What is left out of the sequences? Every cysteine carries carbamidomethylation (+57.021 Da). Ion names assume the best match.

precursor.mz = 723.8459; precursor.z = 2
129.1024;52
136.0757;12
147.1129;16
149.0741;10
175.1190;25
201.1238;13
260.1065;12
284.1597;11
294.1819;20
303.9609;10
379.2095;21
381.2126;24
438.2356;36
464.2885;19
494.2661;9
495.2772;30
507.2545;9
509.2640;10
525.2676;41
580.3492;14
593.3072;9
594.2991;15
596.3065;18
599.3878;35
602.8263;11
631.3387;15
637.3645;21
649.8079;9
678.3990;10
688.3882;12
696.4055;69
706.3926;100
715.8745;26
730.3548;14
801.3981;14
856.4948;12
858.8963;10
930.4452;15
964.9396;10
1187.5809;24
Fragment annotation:
y1: 175.1190
b2: 260.1065
y3: 379.2095
y5: 593.3072
y11++: 594.2991
y12-NH3++: 649.8079
y6: 730.3548
y7: 801.3981
y8: 930.4452
y11: 1187.5809
Hits:
1. MQGSLEAHVN(deam)GFR: confident, 98%
PTMs: deamidation on N10; Theoretical neutral mass: 1445.6721 Da; Matched intensity: 19%; Backbone bonds with an ion: 7 of 12; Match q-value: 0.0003; Neutral mass: 1445.677 Da; Order not fixed by the main ion series: M1-Q2, G3-L5, V9-N10, G11-F12

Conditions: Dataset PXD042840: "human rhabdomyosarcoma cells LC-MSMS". The sample analysed here came from Homo sapiens. Conditions of this sample: run type: blank. Proteins were cut into peptides with trypsin. Measured on Q Exactive HF (HCD).